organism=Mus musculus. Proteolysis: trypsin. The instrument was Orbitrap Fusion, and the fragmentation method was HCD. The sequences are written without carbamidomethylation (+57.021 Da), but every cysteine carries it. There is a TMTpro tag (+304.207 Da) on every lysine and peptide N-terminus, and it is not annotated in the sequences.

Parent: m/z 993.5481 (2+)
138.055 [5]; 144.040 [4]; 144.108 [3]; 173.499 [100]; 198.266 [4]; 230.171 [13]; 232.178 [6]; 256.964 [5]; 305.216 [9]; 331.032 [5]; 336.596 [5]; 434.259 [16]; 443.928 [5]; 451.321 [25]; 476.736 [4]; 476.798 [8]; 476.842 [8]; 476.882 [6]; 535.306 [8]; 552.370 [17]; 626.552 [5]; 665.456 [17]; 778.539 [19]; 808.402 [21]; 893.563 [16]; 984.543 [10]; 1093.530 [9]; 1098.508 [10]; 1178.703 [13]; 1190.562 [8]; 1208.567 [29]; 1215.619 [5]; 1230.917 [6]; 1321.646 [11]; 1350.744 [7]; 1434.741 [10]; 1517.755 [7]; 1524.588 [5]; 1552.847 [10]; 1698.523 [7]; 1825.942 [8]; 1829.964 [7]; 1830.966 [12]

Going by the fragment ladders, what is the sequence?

Precursor at m/z 993.5481 and 2+, hence neutral mass 1985.082 Da.

y series, read from the C-terminus, starting from water plus a proton (19.018):
y1 451.321: +432.303 = K(+304.21)
y2 552.370: +101.049 = T
y3 665.456: +113.086 = L/I
y4 778.539: +113.083 = L/I
y5 893.563: +115.024 = D
y 1178.703: +285.140 = maybe E + R, or V + W; order not shown
y 1350.744: +172.041 = maybe D + G; order not shown
y 1552.847: +202.103 = a mass that would fit T + T
Last y ion to whole peptide (MH+): 433.24 = E with the terminal +304.21

b ladder from the N-terminus, baseline proton = 1.007:
b1 434.259: +433.252 = E with the terminal +304.21
b2 535.306: +101.047 = T
b 808.402: +273.096 = maybe C(+57.02) + L/I, or S + W; order not shown
b 1093.530: +285.128 = maybe E + R, or V + W; order not shown
b 1208.567: +115.037 = D
b 1321.646: +113.079 = L/I
b 1434.741: +113.095 = L/I
Final b -> MH+ less water: 533.34 = maybe K(+304.21) + T; order not shown

Joining the ladders at b 535.306 and y 1350.744: 101.05 = T

Together the steps give ETT[172.041][285.128]DLLTK, with each open stretch written as its mass. Leu and Ile weigh the same, so both are written L.

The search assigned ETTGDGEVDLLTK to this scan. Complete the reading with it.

172.041 = GD (calculated 172.048)
285.128 = GEV (calculated 285.132)
Calculated mass 1985.081 Da; observed 1985.082 Da.

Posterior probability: 99%
What each peak is: 305.22 [whole tag], 434.26 [b1], 451.32 [y1], 535.31 [b2], 552.37 [y2], 665.46 [y3], 778.54 [y4], 808.40 [b5], 893.56 [y5], 984.54 [p-H2O++], 1093.53 [b8], 1178.70 [y8], 1190.56 [b9-H2O], 1208.57 [b9], 1321.65 [b10], 1350.74 [y10], 1434.74 [b11], 1517.76 [b12-H2O], 1552.85 [y12]